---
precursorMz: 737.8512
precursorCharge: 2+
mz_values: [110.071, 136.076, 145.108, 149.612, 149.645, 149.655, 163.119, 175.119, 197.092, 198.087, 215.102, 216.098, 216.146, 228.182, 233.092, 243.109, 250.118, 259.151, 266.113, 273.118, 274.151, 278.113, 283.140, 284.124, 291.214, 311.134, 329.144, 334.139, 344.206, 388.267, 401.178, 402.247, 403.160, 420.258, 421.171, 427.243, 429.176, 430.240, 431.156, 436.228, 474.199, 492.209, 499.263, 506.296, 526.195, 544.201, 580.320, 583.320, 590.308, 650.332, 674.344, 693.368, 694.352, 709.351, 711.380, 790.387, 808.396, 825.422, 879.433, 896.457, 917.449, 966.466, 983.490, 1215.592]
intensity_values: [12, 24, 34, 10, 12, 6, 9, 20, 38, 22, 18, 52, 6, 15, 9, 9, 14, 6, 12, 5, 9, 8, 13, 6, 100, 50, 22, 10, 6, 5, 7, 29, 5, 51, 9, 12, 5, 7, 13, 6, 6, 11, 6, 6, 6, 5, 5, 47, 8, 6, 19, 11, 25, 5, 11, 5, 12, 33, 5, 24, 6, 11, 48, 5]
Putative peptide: [+42.0106]-ATNYSANQYEK[+144.1021] (very high)
PTMs: acetylation on the N-terminus and an iTRAQ 4-plex tag on K11 | Formula: C61[13C]3H95N16[15N]O23 | Monoisotopic mass: 1473.6858 Da | Precursor mass error: +1.4 ppm | Cleavages seen: 9 of 10 | Protein: Protein Flattop (Cfap126, Q6P8X9) | Organism: Mus musculus
Peak identities:
136.08	immonium Y
145.11	cleaved tag
197.09	b2-H2O
198.09	int(TN-H2O)
215.10	b2
216.10	int(TN)
243.11	int(NQ)
250.12	int(NY-CO)
273.12	int(SAN)
278.11	int(NY)
291.21	y1
311.13	b3-H2O
329.14	b3
401.18	int(SANQ)
402.25	y2-H2O
403.16	int(QYE-H2O)
420.26	y2
421.17	int(QYE)
474.20	b4-H2O
492.21	b4
583.32	y3
693.37	y4-H2O
694.35	y4-NH3
711.38	y4
808.40	y5-NH3
825.42	y5
879.43	y6-NH3
896.46	y6
966.47	y7-NH3
983.49	y7

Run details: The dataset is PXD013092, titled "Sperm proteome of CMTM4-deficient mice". Origin (species): Mus musculus. Sample conditions: material: sperm; itraq mix: Cmtm4 knockout and wild type. For digestion, trypsin was used. Run on Q Exactive.